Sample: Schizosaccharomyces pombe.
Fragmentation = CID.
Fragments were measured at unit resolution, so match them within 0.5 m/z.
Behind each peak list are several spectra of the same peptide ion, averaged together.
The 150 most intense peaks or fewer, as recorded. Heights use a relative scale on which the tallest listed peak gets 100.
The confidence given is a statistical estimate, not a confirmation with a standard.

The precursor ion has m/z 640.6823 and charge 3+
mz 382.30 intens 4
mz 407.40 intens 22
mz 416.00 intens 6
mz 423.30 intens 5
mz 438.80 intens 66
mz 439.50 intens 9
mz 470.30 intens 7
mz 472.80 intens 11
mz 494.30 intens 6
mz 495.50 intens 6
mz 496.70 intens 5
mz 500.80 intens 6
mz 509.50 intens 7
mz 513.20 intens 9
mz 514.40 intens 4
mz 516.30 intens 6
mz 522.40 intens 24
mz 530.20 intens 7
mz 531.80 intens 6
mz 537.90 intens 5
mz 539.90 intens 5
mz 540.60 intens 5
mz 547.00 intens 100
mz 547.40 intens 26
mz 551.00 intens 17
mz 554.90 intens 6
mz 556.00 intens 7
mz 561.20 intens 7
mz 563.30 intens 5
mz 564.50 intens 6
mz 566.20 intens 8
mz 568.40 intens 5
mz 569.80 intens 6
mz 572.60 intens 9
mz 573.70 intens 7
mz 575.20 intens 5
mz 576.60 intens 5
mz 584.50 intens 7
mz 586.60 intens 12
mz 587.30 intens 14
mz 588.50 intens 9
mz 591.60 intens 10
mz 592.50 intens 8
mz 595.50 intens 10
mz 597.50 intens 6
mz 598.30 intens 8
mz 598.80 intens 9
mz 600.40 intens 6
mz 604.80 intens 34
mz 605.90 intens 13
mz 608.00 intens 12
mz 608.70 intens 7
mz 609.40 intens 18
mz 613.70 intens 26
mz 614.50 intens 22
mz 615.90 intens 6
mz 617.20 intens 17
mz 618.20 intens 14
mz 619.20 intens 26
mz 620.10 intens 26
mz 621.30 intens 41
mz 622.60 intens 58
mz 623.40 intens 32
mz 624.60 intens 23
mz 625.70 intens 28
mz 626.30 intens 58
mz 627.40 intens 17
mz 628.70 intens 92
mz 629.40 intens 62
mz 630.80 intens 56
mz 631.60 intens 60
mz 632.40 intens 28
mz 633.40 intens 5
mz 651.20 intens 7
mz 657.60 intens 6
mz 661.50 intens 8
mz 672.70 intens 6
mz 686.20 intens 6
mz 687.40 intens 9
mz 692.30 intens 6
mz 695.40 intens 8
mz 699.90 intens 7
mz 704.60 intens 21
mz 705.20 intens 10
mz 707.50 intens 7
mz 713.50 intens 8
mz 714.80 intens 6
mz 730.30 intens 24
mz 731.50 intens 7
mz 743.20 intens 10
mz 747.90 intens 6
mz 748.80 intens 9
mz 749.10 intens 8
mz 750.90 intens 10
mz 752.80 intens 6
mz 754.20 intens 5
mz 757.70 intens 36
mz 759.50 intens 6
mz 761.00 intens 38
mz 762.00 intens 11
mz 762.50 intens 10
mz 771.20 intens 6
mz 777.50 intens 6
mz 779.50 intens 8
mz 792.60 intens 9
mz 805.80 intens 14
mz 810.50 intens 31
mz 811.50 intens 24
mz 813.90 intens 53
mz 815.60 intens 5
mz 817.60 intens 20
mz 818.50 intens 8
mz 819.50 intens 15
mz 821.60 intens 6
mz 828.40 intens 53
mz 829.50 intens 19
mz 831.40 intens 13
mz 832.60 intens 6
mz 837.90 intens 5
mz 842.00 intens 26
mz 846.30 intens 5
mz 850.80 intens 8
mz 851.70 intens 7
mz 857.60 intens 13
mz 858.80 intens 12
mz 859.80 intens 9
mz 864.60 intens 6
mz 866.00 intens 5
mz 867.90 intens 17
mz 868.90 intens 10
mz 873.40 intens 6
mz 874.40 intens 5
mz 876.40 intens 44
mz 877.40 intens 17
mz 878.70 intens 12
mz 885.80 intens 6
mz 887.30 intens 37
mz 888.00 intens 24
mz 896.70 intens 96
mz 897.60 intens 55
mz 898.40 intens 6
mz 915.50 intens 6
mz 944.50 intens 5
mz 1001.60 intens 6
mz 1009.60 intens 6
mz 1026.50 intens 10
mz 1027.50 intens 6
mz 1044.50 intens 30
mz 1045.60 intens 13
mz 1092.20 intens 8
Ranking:
* KGTIILSDSEPKEDFIK (confidence 0.99)
Mods: none | Molecular formula: C86H142N20O29 | Intensity explained: 29% | Cleavages seen: 14 of 16 | From protein: Curved DNA-binding protein (cdb4, Q09184) | Species: Schizosaccharomyces pombe
Peak assignments: 547.00 -> y9(2+), 896.70 -> y16(2+), 438.80 -> y7(2+), 626.30 -> b6, 828.40 -> b8, 876.40 -> y7, 761.00 -> y13(2+), 887.30 -> b16(2+), 757.70 -> b14(2+), 1044.50 -> b10, 704.60 -> y12(2+), 817.60 -> y14(2+), 829.50 -> b8 isotope, 627.40 -> b6 isotope, 867.90 -> y15(2+), 877.40 -> y7 isotope, 1045.60 -> b10 isotope, 513.20 -> b5, 713.50 -> b7, 779.50 -> y6, 651.20 -> y5, 915.50 -> b9